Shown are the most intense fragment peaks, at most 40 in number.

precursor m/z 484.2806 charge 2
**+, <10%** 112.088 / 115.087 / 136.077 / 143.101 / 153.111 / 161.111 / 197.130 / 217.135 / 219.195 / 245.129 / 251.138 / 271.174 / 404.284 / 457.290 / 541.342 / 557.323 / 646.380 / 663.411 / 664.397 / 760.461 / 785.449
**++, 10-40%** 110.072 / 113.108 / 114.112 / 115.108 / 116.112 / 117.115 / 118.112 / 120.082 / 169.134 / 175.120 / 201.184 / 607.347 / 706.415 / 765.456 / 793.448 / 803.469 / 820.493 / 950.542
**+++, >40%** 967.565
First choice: FPVGRVHR
Match probability: 95%
Modified residues: none; Formula: C44H70N16O9; Precursor error: -4.7 ppm; Backbone bonds with an ion: 4 of 7; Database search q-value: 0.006; Cleavage: one end was not made by the enzyme; Order taken from the database: V3-R5, V6-H7
Peak labels: 175.120 y_1+, 820.493 y_7+, 245.129 b_2+, 557.323 b_5+, 793.448 b_7+, 607.347 y_5-NH3+, 706.415 y_6-NH3+, 803.469 y_7-NH3+, 217.135 a_2+, 765.456 a_7+, 967.565 prec+, 646.380 int(PVGRVH), 110.072 immonium H, 112.088 immonium R-NH3, 120.082 immonium F

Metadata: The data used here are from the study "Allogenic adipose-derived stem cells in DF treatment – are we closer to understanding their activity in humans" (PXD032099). Organism(s): Homo sapiens. Experimental condition: material: wound scraping; clinical group: neuropathic diabetic foot ulcer. The digesting enzyme was trypsin. Mass spectrometer used: Q Exactive. The peak lists were processed by MaxQuant, which moves fragments of known charge to their 1+ m/z.